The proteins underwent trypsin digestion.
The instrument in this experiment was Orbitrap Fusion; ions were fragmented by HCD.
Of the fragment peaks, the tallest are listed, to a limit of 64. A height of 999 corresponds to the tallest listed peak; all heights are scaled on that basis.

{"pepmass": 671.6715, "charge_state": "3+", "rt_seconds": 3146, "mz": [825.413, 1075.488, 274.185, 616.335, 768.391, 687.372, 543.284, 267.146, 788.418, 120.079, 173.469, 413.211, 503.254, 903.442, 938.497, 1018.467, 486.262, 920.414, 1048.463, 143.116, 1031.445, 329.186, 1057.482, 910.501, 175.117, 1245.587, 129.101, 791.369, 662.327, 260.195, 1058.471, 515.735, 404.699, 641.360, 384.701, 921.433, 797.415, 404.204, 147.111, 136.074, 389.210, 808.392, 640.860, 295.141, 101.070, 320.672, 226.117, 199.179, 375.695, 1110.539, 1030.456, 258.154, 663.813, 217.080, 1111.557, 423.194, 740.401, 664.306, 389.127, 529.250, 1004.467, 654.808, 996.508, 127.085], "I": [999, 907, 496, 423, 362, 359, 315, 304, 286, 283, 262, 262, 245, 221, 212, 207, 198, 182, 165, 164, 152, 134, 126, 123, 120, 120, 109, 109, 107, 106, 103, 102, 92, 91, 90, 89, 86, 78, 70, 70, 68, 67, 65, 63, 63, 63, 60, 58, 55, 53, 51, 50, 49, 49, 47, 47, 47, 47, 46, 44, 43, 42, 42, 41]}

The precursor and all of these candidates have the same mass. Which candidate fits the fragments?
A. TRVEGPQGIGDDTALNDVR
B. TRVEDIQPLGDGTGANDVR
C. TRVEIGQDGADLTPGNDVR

Answer: A

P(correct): 0.99
What each peak is: 825.41 = b8; 1075.49 = y10; 274.19 = y2; 616.34 = y5; 768.39 = b7; 687.37 = y6; 543.28 = b5; 788.42 = y7; 413.21 = b8^2; 503.25 = y4; 903.44 = y8; 938.50 = b9; 1018.47 = y9; 486.26 = b4; 1057.48 = y10-18; 910.50 = a9; 175.12 = y1; 1245.59 = y12; 1058.47 = y10-17; 404.70 = b8-17^2; 384.70 = b7^2; 797.42 = a8; 404.20 = b8-18^2; 389.21 = y3; 808.39 = b8-17; 101.07 = Q immonium; 320.67 = b6^2; 226.12 = int(PQ); 375.70 = b7-18^2; 1110.54 = b11; 258.15 = b2; 663.81 = b13^2; 217.08 = int(DT); 740.40 = a7; 389.13 = int(GDDT); 529.25 = y10-18^2; 654.81 = b13-18^2